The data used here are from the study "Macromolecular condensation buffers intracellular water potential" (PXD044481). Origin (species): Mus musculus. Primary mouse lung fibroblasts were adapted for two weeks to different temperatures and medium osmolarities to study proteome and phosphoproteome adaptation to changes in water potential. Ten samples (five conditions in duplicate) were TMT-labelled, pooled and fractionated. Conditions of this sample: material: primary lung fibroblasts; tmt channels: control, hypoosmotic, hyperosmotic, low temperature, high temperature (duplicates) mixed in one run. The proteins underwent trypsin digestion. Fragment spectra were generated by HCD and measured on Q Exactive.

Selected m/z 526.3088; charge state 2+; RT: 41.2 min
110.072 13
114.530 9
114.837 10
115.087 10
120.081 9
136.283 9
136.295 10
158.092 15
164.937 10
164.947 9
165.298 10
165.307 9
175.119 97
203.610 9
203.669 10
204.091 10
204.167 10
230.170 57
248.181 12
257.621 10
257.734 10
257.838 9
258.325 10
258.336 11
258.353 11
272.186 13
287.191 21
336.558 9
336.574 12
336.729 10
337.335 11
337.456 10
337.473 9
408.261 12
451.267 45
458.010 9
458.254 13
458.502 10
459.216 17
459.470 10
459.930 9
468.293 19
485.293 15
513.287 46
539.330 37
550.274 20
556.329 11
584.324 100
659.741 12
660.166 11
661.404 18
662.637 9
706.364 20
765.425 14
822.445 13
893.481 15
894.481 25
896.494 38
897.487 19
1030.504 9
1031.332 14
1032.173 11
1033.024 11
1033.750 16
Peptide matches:
1) [TMT6plex]-GPEAPPVR (prob. 95%)
Chemical formula: C44[13C]4H79N12[15N]O13
Calculated monoisotopic mass: 1050.6025 Da
Mass error: +0.5 ppm
Cleavages seen: 4 of 7
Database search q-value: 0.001
What each peak is:
  175.119 y1
  468.293 y4
  539.330 y5
  765.425 y7
  287.191 b1
  513.287 b3
  584.324 b4
  158.092 y1-NH3
  451.267 y4-NH3
  485.293 a3
  556.329 a4
  230.170 intact tag